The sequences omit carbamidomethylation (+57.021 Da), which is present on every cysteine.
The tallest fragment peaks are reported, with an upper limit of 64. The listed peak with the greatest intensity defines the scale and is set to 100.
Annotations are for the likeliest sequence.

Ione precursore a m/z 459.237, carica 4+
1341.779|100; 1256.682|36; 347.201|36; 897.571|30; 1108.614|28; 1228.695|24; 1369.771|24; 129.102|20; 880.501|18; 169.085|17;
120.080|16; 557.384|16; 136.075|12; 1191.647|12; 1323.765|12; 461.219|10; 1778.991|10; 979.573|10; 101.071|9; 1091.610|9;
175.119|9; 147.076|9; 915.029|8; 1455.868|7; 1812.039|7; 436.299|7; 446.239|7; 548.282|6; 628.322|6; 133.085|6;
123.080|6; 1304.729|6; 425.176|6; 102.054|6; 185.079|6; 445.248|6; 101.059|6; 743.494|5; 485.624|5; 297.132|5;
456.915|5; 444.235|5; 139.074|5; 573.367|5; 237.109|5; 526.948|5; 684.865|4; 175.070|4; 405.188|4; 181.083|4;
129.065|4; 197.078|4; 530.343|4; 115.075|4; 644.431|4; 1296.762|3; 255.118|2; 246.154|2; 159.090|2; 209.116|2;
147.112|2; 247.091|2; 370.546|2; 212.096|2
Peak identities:
y1 +R: 175.119
y4 +LRL: 557.384
y7 +AHD: 880.501
y8 +V: 979.573
y9 +E: 1108.614
y10 2+ +M(+15.99): 628.322
y11 2+ +L: 684.865
y11 3+: 456.915
b2 +SS: 175.070
y10-CH4SO: 1191.647
y11-CH4SO: 1304.729
a2: 147.076
imm(Q): 101.071
imm(E): 102.054
imm(Y): 136.075
Top hit: SSQYLM(+15.99)EVAHDLRLR (99%)
Elemental formula: C78H128N24O25S
Calculated mass: 1832.9203 Da
Cleavages seen: 8 of 14
Taxon: Mus musculus
Precursor neutral mass: 1832.919 Da
Residues the ladder does not order: Q3-Y4, A9-D11, L12-L14

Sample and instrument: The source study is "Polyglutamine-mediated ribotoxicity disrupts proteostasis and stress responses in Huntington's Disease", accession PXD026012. The study covers Homo sapiens and Mus musculus. The study asks how polyglutamine-expanded huntingtin disrupts translation, leading to ribosome pausing, collisions and eIF5A depletion in Huntington's disease models. Proteomics was done on isolated polysomes, including RNase-digested polysomes, and on detergent-resistant aggregate fractions from HD mouse brain and cultured cells. Proteins were cut into peptides with trypsin. The software merged each recognised isotope cluster into one peak at charge 1.